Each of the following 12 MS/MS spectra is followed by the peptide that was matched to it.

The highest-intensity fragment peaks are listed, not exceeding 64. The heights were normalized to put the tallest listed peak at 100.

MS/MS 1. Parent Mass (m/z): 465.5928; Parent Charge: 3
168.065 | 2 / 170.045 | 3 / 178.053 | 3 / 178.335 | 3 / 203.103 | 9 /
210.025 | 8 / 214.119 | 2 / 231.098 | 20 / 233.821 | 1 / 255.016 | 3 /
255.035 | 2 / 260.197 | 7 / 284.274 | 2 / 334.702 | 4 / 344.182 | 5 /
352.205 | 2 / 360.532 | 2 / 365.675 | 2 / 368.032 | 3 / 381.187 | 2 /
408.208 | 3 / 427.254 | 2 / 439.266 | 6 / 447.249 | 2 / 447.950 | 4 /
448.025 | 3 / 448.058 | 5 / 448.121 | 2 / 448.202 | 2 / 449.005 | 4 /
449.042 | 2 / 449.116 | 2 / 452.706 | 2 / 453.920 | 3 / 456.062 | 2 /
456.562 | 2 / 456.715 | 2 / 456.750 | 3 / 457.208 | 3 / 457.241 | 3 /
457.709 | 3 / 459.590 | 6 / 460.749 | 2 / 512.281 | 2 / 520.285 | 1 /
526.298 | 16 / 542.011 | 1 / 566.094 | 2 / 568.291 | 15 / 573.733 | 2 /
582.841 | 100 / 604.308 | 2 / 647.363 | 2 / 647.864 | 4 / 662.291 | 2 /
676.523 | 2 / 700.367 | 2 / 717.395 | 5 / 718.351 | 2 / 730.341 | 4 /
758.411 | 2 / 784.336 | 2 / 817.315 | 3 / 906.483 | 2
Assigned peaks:
| m/z | ion |
|---|---|
| 260.197 | y2 |
| 512.281 | y4 |
| 526.298 | y9^2 |
| 582.841 | y10^2 |
| 647.363 | y11^2 |
| 231.098 | b2 |
| 344.182 | b3 |
| 568.291 | b10^2 |
| 460.749 | y8-H2O^2 |
| 203.103 | a2 |
| 459.590 | precursor-H2O^3 |
Peptide call: TELIQNLAHDLK
Confidence in the match: highly likely
Calculated monoisotopic mass: 1393.7565 Da

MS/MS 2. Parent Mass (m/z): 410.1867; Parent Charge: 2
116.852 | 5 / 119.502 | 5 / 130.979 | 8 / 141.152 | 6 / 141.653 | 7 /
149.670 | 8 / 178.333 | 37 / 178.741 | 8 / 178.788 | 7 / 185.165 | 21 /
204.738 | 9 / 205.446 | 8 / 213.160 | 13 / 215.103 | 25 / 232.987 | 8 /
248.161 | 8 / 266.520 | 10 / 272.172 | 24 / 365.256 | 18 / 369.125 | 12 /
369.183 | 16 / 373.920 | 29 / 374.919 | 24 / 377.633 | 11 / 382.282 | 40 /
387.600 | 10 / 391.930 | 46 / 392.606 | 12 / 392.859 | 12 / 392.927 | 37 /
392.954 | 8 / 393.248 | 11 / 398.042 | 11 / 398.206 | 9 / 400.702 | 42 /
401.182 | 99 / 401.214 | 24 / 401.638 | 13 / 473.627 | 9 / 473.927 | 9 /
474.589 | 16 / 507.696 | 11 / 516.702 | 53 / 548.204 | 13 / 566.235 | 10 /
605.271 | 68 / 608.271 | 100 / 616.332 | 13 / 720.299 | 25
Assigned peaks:
| m/z | ion |
|---|---|
| 272.172 | y2 |
| 401.214 | y3 |
| 605.271 | y5 |
| 720.299 | y6 |
| 215.103 | b2 |
| 548.204 | b5 |
| 401.182 | precursor-H2O^2 |
Peptide call: VDGM[Oxidation]EPR
Confidence in the match: highly likely
Calculated monoisotopic mass: 818.3593 Da

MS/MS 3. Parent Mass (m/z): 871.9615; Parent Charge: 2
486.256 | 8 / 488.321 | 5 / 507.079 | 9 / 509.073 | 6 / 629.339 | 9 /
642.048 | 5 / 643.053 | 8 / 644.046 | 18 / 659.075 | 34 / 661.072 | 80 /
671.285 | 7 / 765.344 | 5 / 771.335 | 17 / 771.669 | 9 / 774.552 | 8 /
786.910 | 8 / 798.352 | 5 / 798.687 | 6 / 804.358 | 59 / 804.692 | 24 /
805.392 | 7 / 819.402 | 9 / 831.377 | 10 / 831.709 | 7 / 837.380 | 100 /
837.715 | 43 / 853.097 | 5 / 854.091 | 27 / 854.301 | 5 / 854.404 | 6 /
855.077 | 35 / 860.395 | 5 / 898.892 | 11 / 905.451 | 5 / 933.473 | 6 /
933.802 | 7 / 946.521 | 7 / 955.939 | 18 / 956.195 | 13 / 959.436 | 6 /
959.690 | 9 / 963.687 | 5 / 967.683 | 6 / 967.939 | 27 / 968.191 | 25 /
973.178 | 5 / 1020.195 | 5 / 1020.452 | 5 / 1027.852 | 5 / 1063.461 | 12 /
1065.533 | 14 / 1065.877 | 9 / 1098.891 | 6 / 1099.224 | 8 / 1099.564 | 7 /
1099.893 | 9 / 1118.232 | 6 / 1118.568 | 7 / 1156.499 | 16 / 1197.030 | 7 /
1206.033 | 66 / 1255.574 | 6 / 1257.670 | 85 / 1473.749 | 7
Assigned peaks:
| m/z | ion |
|---|---|
| 488.321 | y4 |
| 946.521 | y8 |
| 1257.670 | y11 |
| 629.339 | y11^2 |
| 1473.749 | y13 |
| 786.910 | y14^2 |
| 486.256 | b5 |
Peptide call: VAVSEPDVEDTISILR
Confidence in the match: highly likely
Calculated monoisotopic mass: 1741.9098 Da

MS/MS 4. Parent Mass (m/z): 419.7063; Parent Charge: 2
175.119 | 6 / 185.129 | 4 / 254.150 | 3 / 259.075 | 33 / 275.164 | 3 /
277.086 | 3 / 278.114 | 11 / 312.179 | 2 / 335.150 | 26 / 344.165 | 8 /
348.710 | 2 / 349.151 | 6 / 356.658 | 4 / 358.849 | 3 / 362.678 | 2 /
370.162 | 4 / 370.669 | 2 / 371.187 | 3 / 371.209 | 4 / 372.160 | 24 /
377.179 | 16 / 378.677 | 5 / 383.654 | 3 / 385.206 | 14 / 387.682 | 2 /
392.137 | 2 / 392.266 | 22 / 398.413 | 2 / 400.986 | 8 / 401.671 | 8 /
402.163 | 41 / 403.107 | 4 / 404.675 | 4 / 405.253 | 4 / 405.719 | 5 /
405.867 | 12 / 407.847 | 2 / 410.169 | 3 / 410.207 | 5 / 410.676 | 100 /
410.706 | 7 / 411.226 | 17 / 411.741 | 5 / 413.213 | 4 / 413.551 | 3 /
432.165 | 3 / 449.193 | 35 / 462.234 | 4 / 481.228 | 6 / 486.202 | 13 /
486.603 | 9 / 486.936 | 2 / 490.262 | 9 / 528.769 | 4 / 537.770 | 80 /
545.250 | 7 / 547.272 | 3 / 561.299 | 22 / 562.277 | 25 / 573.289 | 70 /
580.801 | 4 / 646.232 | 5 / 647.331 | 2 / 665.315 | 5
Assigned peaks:
| m/z | ion |
|---|---|
| 175.119 | y1 |
| 377.179 | y3 |
| 490.262 | y4 |
| 561.299 | y5 |
| 278.114 | b2 |
| 349.151 | b3 |
| 462.234 | b4 |
| 410.706 | precursor-H2O^2 |
Peptide call: YNAISDR
Confidence in the match: highly likely
Calculated monoisotopic mass: 837.3981 Da

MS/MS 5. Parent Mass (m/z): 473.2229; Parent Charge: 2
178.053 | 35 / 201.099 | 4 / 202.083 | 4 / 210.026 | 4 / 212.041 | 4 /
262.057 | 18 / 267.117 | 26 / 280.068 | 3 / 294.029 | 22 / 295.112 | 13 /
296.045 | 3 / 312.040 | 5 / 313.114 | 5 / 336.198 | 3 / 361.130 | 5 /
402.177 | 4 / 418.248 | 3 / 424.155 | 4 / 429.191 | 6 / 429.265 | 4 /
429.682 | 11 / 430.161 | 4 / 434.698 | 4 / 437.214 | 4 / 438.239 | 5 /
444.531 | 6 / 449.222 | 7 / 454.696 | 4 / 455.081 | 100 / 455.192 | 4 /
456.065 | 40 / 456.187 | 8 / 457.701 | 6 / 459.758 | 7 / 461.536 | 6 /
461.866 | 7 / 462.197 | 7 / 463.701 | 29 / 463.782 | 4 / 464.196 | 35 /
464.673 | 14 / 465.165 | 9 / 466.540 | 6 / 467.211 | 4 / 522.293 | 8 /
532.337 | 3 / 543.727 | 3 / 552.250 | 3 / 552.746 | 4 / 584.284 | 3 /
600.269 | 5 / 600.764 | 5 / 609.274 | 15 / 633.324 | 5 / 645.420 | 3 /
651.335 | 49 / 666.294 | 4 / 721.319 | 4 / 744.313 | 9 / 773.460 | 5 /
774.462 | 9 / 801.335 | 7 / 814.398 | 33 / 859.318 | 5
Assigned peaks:
| m/z | ion |
|---|---|
| 522.293 | y4 |
| 651.335 | y5 |
| 814.398 | y6 |
| 295.112 | b2 |
| 424.155 | b3 |
| 633.324 | y5-H2O |
| 666.294 | b5-H2O |
| 267.117 | a2 |
Peptide call: MYEFLDK
Confidence in the match: highly likely
Calculated monoisotopic mass: 944.4314 Da

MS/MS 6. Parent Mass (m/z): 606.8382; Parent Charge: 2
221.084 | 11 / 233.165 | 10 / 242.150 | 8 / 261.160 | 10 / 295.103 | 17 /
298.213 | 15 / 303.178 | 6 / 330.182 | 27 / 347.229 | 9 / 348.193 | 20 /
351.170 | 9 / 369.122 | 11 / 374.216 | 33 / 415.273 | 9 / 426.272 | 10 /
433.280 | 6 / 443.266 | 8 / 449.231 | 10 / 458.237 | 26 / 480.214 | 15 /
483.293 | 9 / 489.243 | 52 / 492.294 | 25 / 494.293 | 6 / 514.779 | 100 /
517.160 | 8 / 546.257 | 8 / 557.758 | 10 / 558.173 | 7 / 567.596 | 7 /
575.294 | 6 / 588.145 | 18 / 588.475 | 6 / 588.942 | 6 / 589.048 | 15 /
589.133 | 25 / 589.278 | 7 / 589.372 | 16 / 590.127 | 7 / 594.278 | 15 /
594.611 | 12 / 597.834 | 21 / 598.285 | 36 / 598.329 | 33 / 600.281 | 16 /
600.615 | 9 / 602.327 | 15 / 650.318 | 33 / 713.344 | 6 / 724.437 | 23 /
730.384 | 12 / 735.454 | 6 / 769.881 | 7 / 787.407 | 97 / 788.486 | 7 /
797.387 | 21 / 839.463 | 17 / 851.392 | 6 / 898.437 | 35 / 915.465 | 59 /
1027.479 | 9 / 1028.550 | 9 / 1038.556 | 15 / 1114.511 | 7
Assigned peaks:
| m/z | ion |
|---|---|
| 303.178 | y2 |
| 374.216 | y3 |
| 489.243 | y4 |
| 602.327 | y5 |
| 730.384 | y6 |
| 787.407 | y7 |
| 915.465 | y8 |
| 458.237 | y8^2 |
| 1028.550 | y9 |
| 514.779 | y9^2 |
| 298.213 | b3 |
| 426.272 | b4 |
| 483.293 | b5 |
| 724.437 | b7 |
| 839.463 | b8 |
| 1038.556 | b10 |
| 898.437 | y8-NH3 |
| 449.231 | y8-H2O^2 |
| 597.834 | precursor-H2O^2 |
| 598.329 | precursor-NH3^2 |
| 242.150 | int IQ |
Peptide call: ALIQGQLDAQR
Confidence in the match: almost certain
Calculated monoisotopic mass: 1211.6622 Da

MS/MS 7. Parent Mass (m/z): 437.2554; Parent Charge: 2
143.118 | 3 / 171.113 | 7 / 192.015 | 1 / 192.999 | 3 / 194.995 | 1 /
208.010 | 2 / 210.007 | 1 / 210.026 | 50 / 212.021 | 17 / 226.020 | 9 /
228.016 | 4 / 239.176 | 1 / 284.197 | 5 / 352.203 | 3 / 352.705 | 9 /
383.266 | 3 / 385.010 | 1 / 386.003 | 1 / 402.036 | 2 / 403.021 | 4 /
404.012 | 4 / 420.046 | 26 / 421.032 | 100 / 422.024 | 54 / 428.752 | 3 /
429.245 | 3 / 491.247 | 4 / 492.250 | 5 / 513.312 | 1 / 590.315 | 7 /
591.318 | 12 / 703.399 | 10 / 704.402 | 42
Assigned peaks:
| m/z | ion |
|---|---|
| 491.247 | y4 |
| 590.315 | y5 |
| 703.399 | y6 |
| 352.203 | y6^2 |
| 171.113 | b2 |
| 284.197 | b3 |
| 383.266 | b4 |
| 143.118 | a2 |
Peptide call: AVLVETNK
Confidence in the match: highly likely
Calculated monoisotopic mass: 872.4967 Da

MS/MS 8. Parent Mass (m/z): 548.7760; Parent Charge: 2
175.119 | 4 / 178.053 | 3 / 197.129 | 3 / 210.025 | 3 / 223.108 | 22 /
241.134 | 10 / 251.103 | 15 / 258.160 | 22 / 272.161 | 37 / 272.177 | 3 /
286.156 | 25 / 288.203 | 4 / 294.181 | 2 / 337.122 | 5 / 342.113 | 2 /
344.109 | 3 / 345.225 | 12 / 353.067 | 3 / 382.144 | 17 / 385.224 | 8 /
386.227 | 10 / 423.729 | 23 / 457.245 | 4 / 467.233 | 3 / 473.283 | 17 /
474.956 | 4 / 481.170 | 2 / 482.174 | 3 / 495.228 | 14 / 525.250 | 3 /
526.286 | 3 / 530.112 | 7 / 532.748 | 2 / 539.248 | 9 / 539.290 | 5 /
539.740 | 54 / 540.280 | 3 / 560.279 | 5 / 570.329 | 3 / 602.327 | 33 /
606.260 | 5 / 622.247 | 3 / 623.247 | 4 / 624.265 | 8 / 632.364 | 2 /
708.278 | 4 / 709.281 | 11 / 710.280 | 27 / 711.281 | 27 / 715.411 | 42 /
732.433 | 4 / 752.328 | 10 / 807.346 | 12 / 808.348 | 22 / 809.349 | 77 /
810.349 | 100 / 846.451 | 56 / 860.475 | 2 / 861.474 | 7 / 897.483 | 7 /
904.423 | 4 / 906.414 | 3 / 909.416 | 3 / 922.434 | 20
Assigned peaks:
| m/z | ion |
|---|---|
| 175.119 | y1 |
| 288.203 | y2 |
| 345.225 | y3 |
| 473.283 | y4 |
| 602.327 | y5 |
| 715.411 | y6 |
| 846.451 | y7 |
| 423.729 | y7^2 |
| 251.103 | b2 |
| 382.144 | b3 |
| 495.228 | b4 |
| 624.265 | b5 |
| 752.328 | b6 |
| 809.349 | b7 |
| 922.434 | b8 |
| 606.260 | b5-H2O |
| 904.423 | b8-H2O |
| 223.108 | a2 |
| 467.233 | a4 |
Peptide call: SYMLEQGIR
Confidence in the match: almost certain
Calculated monoisotopic mass: 1095.5383 Da

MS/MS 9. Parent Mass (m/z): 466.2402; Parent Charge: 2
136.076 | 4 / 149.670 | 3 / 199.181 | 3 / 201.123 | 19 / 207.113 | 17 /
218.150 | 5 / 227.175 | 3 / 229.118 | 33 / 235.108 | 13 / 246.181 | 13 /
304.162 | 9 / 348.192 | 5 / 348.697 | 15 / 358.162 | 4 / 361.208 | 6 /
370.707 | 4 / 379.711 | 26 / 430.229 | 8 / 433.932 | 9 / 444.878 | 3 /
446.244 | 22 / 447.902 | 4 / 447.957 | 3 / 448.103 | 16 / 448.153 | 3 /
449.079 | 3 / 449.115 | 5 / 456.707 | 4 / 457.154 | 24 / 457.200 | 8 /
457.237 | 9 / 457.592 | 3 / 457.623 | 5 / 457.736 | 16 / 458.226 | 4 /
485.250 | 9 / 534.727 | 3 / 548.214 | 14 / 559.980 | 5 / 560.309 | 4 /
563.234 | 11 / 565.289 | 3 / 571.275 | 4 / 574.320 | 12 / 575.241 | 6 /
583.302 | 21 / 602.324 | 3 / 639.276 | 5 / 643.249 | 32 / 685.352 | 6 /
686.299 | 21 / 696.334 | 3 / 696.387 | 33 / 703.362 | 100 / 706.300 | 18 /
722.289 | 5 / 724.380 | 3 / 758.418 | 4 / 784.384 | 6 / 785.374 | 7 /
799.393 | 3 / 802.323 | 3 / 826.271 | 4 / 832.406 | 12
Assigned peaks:
| m/z | ion |
|---|---|
| 246.181 | y2 |
| 361.208 | y3 |
| 574.320 | y5 |
| 703.362 | y6 |
| 832.406 | y7 |
| 229.118 | b2 |
| 358.162 | b3 |
| 571.275 | b5 |
| 686.299 | b6 |
| 785.374 | b7 |
| 685.352 | y6-H2O |
| 201.123 | a2 |
| 457.237 | precursor-H2O^2 |
Peptide call: VEENVDVK
Confidence in the match: almost certain
Calculated monoisotopic mass: 930.4658 Da

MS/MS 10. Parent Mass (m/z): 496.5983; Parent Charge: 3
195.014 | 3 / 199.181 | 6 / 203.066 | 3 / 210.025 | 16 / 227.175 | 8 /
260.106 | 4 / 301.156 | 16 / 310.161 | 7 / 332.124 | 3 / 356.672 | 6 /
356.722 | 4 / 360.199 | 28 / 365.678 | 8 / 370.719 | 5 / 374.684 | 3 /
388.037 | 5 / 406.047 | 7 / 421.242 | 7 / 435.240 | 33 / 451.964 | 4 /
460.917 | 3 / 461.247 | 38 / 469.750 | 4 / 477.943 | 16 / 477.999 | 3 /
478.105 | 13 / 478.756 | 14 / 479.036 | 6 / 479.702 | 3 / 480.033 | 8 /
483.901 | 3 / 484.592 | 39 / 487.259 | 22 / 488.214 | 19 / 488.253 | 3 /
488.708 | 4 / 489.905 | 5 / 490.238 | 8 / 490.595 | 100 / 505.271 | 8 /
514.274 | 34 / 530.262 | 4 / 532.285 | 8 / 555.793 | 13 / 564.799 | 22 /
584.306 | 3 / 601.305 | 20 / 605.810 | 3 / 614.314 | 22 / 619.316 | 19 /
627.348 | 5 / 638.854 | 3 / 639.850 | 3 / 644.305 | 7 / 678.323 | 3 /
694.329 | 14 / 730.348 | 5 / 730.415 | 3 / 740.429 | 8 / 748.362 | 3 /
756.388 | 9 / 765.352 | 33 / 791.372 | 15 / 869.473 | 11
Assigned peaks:
| m/z | ion |
|---|---|
| 360.199 | y3 |
| 461.247 | y4 |
| 532.285 | y5 |
| 619.316 | y6 |
| 310.161 | y6^2 |
| 748.362 | y7 |
| 374.684 | y7^2 |
| 227.175 | b2 |
| 627.348 | b5 |
| 740.429 | b6 |
| 370.719 | b6^2 |
| 869.473 | b7 |
| 435.240 | b7^2 |
| 478.756 | b8^2 |
| 514.274 | b9^2 |
| 564.799 | b10^2 |
| 601.305 | y6-H2O |
| 301.156 | y6-H2O^2 |
| 730.348 | y7-H2O |
| 365.678 | y7-H2O^2 |
| 469.750 | b8-H2O^2 |
| 505.271 | b9-H2O^2 |
| 555.793 | b10-H2O^2 |
| 584.306 | b11-H2O^2 |
| 199.181 | a2 |
| 490.595 | precursor-H2O^3 |
Peptide call: LLRDELESATGQR
Confidence in the match: almost certain
Calculated monoisotopic mass: 1486.7740 Da

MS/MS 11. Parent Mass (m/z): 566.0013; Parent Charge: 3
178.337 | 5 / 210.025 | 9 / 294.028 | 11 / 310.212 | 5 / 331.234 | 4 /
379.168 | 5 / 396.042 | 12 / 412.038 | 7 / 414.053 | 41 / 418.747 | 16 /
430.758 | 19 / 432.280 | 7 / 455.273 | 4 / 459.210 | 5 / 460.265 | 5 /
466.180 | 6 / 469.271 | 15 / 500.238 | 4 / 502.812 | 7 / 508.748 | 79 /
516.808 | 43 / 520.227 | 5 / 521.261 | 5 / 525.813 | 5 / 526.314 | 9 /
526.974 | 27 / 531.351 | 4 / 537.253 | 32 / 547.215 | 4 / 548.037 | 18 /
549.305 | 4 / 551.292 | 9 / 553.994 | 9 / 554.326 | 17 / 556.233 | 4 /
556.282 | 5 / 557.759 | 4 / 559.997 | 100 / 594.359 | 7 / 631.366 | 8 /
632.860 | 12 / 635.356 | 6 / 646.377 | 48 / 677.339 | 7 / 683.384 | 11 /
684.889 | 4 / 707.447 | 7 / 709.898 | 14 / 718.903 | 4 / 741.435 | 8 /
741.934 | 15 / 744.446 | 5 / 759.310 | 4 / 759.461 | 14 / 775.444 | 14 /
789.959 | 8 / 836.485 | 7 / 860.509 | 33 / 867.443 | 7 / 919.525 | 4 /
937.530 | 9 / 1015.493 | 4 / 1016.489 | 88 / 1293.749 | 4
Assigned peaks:
| m/z | ion |
|---|---|
| 331.234 | y3 |
| 432.280 | y4 |
| 531.351 | y5 |
| 646.377 | y6 |
| 759.461 | y7 |
| 860.509 | y8 |
| 430.758 | y8^2 |
| 310.212 | b3 |
| 594.359 | b6 |
| 707.447 | b7 |
| 836.485 | b8 |
| 937.530 | b9 |
| 635.356 | y12-H2O^2 |
| 684.889 | y13-H2O^2 |
| 741.435 | y14-H2O^2 |
| 789.959 | y15-H2O^2 |
| 919.525 | b9-H2O |
| 559.997 | precursor-H2O^3 |
| 459.210 | int ETLD |
| 741.934 | y14-H2O^2 iso1 |
Peptide call: VPIVANLETLDVTALK
Confidence in the match: almost certain
Calculated monoisotopic mass: 1694.9818 Da

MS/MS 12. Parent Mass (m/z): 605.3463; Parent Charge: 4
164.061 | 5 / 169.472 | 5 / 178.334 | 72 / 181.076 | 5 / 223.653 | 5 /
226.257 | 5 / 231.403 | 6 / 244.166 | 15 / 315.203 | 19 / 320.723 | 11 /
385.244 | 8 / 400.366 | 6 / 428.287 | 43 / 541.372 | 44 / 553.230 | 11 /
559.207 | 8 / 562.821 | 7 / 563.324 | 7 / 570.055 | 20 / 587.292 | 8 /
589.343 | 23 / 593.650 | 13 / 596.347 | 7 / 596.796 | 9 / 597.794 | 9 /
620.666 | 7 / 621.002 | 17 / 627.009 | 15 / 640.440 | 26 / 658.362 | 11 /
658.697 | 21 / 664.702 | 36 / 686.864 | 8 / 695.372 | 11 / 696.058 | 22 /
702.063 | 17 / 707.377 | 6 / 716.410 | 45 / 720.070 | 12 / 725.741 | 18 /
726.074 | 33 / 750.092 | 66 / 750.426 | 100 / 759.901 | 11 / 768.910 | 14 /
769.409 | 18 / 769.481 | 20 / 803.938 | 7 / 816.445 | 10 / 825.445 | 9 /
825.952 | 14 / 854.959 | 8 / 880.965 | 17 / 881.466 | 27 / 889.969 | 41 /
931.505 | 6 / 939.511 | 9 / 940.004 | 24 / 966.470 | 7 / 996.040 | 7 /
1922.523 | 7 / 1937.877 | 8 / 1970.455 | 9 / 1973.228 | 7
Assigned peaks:
| m/z | ion |
|---|---|
| 244.166 | y2 |
| 315.203 | y3 |
| 428.287 | y4 |
| 541.372 | y5 |
| 640.440 | y6 |
| 320.723 | y6^2 |
| 769.481 | y7 |
| 385.244 | y7^2 |
| 716.410 | y19^3 |
| 750.092 | y20^3 |
| 562.821 | y20^4 |
| 695.372 | b13^2 |
| 768.910 | b14^2 |
| 825.445 | b15^2 |
| 889.969 | b16^2 |
| 939.511 | b17^2 |
| 996.040 | b18^2 |
| 686.864 | b13-NH3^2 |
| 759.901 | b14-H2O^2 |
| 816.445 | b15-H2O^2 |
| 880.965 | b16-H2O^2 |
| 881.466 | b16-NH3^2 |
| 750.426 | y20^3 iso1 |
| 769.409 | b14^2 iso1 |
| 825.952 | b15^2 iso1 |
Peptide call: AVTPELAEQLHSIFLEVIIAPK
Confidence in the match: highly likely
Calculated monoisotopic mass: 2417.3570 Da

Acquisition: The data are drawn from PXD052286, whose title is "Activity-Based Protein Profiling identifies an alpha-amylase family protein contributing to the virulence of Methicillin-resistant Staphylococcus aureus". The biological source of the sample is Staphylococcus aureus. Recorded for this sample: strain: USA300 JE2; material: cells; medium: tryptic soy agar with 100 mM MgCl2; time: 24 h growth; extract: streptavidin enrichment of probe-labelled proteins. Enzyme used for proteolysis: trypsin. Acquisition: CID on LTQ Orbitrap.